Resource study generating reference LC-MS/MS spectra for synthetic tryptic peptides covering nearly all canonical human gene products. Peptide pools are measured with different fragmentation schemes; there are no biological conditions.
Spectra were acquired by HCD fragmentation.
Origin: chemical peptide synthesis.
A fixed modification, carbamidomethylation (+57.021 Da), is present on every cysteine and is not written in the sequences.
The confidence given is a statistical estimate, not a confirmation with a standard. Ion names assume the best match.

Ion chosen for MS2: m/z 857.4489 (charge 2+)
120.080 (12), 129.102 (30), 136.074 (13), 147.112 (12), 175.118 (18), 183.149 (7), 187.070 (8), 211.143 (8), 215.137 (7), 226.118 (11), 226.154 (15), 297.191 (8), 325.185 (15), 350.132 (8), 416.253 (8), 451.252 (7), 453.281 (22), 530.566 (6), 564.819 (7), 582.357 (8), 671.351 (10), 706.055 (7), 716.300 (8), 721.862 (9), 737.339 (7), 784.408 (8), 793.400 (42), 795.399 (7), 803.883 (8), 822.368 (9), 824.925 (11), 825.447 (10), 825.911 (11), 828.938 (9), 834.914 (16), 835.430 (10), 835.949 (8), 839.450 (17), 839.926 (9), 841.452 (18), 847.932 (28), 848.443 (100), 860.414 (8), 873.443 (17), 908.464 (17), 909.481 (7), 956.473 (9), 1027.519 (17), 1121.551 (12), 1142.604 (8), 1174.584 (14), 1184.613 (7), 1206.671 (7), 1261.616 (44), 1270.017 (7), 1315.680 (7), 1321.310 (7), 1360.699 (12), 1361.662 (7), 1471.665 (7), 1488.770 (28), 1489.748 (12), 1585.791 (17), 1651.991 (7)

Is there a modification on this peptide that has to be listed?
None to report.

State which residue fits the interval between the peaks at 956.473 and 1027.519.
The gap amounts to 71.046; the matching residue is alanine (A) at residue mass 71.037.

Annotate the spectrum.
120.080 -> F immonium | 136.074 -> Y immonium | 175.118 -> y1 | 187.070 -> internal-AD | 226.118 -> internal-PGA | 226.154 -> b2 | 325.185 -> internal-PGAV | 453.281 -> b5 | 671.351 -> y5 | 793.400 -> y15++ | 841.452 -> y7 | 848.443 -> parent-H2O++ | 873.443 -> b9 | 956.473 -> y8 | 1027.519 -> y9 | 1142.604 -> b12 | 1174.584 -> y10 | 1261.616 -> y11 | 1360.699 -> y12 | 1585.791 -> y15

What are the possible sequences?
* KPGAVSFADVAVYFSR: very strong

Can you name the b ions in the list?
b2, b5, b9 and b12.

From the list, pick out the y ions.
y1, y5, y7, y8, y9, y10, y11, y12 and y15.